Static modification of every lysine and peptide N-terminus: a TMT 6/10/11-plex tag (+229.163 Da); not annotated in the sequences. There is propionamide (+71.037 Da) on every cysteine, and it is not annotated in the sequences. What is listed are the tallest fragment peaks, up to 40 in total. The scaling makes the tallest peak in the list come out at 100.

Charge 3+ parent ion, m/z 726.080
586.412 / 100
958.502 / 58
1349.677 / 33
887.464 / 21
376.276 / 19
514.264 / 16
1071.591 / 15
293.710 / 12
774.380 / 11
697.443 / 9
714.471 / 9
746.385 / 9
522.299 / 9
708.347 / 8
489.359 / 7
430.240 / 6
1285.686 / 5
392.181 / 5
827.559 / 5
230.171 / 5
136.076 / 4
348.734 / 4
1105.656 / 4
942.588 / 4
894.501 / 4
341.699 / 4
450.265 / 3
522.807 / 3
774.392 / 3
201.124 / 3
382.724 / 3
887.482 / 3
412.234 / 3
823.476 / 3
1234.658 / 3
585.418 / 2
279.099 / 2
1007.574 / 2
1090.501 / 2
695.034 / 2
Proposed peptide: M[Oxidation]HPYLAIYDLQPLK [secure]
PTMs: oxidation on M1
Formula: C97[13C]8H164N20[15N]2O25S
Monoisotopic mass: 2175.2168 Da
Intensity explained: 85%
Bonds covered: 11 of 13
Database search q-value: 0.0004
From protein: Phospholipase D2 (Pld2, P97813)
Species: Mus musculus
Order taken from the database: M1-H2, P3-Y4
Assignments: Y immonium 136.08, cleaved tag 230.17, internal-YD 279.10, y3^2 293.71, y1 376.28, internal-IYD 392.18, b2-CH4SO 450.27, y2 489.36, b2 514.26, y3 586.41, y4-NH3 697.44, y4 714.47, a4 746.39, b4 774.38, y12-NH3^2 823.48, y5 827.56, b5 887.46, b6-CH4SO 894.50, y6 942.59, b6 958.50, b7 1071.59, b8 1234.66, b9-CH4SO 1285.69, b9 1349.68

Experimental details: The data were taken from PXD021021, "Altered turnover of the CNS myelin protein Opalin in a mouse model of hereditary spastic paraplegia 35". Derived from Mus musculus. The sample: material: brain myelin; mixed conditions: wild type and FA2H knockout at 6, 13 and 17 months. Protease: trypsin. Source instrument: LTQ Orbitrap Velos. Where isotope peaks gave a fragment's charge, it was converted to its singly charged m/z.